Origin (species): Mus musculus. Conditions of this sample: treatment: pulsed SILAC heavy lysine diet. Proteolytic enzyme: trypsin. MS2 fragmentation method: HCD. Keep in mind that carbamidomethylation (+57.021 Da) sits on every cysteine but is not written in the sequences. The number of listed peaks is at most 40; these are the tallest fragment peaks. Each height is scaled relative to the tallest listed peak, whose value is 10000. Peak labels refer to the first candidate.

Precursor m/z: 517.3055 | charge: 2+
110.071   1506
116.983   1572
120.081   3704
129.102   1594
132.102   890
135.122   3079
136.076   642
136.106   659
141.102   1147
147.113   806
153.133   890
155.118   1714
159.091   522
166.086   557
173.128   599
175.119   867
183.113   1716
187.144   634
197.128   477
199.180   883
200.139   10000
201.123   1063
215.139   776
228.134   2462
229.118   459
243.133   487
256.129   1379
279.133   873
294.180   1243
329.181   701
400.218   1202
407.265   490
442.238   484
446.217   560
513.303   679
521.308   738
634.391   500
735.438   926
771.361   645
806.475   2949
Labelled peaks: 147.11 y1+; 294.18 y2+; 407.27 y3+; 521.31 y4+; 634.39 y5+; 735.44 y6+; 806.48 y7+; 228.13 b2+; 400.22 b4+; 513.30 b5+; 129.10 y1-H2O+; 200.14 a2+; 187.14 internal TL-CO; 197.13 internal TL-H2O; 215.14 internal TL; 329.18 internal TLN; 120.08 F immonium
Sequences that fit:
* NIATLNIFK (firm, 99%)
Chemical formula: C48H80N12O13; Mass error: -0.3 ppm; Cleavages seen: 7 of 8; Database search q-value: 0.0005; Protein: Titin (Ttn, A2ASS6); Residues: 8998-9006; Precursor neutral mass: 1032.596 Da; Specificity: one end was not made by the enzyme; Order taken from the database: N1-I2